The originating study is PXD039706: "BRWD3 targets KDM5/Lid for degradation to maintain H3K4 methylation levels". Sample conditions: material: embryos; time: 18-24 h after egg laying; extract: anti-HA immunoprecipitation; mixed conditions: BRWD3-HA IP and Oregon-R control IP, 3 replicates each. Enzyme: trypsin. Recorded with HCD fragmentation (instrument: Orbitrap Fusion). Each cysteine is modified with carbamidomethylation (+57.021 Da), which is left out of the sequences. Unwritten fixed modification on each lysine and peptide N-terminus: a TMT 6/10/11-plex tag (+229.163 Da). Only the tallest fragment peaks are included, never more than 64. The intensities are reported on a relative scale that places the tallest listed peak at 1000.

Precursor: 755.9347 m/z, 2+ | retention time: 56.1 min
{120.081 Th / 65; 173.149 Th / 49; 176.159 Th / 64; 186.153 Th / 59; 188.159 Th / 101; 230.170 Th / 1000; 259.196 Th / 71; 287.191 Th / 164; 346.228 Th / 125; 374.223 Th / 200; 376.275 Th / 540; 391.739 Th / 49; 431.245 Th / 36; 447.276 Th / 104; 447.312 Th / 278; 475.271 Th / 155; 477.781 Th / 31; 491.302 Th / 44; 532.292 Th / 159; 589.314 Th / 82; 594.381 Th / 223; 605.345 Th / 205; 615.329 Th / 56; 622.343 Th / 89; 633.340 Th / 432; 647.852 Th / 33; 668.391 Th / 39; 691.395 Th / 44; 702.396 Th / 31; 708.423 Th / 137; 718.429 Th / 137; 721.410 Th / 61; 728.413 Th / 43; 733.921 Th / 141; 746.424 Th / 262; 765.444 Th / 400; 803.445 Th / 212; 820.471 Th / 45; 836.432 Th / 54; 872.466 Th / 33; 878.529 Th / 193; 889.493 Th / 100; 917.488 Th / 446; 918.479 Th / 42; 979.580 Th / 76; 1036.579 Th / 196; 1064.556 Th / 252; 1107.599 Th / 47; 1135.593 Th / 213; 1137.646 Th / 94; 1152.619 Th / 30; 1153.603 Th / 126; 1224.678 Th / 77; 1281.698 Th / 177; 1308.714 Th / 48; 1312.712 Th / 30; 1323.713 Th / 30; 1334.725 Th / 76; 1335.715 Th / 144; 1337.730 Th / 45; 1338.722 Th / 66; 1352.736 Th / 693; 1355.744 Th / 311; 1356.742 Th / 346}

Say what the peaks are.
y1 at 376.275, y2 at 447.312, y3 at 594.381, y4 at 708.423, y5 at 765.444, y6 at 878.529, y7 at 979.580, y9 at 1137.646, y10 at 1224.678, b1 at 287.191, b2 at 374.223, b3 at 475.271, b4 at 532.292, b5 at 633.340, b6 at 746.424, b7 at 803.445, b8 at 917.488, b9 at 1064.556, b10 at 1135.593, y4-NH3 at 691.395, b5-H2O at 615.329, b6-H2O at 728.413, a1 at 259.196, a2 at 346.228, a3 at 447.276, a5 at 605.345, a6 at 718.429, a8 at 889.493, a10 at 1107.599, Imm-F at 120.081, whole tag at 230.170

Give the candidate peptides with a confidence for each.
GSTGTLGNFAK
Posterior probability: 99%

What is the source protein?
Small ribosomal subunit protein uS5 (RpS2, P31009), residues 211 to 221.

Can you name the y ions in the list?
y1, y2, y3, y4, y5, y6, y7, y9 and y10.